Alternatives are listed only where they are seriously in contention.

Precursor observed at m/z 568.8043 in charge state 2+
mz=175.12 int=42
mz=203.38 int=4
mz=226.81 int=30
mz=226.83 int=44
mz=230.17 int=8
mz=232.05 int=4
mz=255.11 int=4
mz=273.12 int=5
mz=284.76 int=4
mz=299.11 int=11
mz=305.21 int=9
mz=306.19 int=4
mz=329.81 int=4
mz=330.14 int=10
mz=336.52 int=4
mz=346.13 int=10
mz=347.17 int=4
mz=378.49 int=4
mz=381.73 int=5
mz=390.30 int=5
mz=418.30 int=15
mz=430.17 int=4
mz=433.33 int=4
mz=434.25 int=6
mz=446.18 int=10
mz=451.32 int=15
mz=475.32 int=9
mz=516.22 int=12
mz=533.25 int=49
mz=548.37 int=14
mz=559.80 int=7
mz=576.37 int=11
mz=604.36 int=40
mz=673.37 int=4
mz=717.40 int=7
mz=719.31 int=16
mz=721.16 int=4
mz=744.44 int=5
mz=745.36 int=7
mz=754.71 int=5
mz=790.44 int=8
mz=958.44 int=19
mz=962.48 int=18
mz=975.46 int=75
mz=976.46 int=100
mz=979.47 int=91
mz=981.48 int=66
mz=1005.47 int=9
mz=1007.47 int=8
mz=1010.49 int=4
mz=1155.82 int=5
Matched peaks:
* 175.12 = y(1)
* 347.17 = y(3)
* 533.25 = y(4)
* 719.31 = y(6)
* 418.30 = b(1)
* 475.32 = b(2)
* 604.36 = b(3)
* 790.44 = b(4)
* 962.48 = b(6)
* 273.12 = y(2)-NH3
* 330.14 = y(3)-NH3
* 516.22 = y(4)-NH3
* 390.30 = a(1)
* 576.37 = a(3)
* 559.80 = precursor-H2O++
* 430.17 = internal GEWG
* 305.21 = cleaved tag
Best match: [TMTpro]-LGEWGDR, very likely, 95%
Error: -0.5 ppm; Share of listed intensity explained: 31%; Backbone bonds with an ion: 5 of 6; Residues whose order the peaks leave open: G5-D6

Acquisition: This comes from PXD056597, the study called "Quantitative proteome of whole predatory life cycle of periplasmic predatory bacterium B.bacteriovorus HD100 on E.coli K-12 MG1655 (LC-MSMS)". organism=Bdellovibrio bacteriovorus HD100. The sample: strain: HD100 and K-12 MG1655; material: cell pellet; genotype: wild type; medium: Ca/HEPES buffer. Digestion enzyme: trypsin. The instrument in this experiment was Orbitrap Fusion Lumos.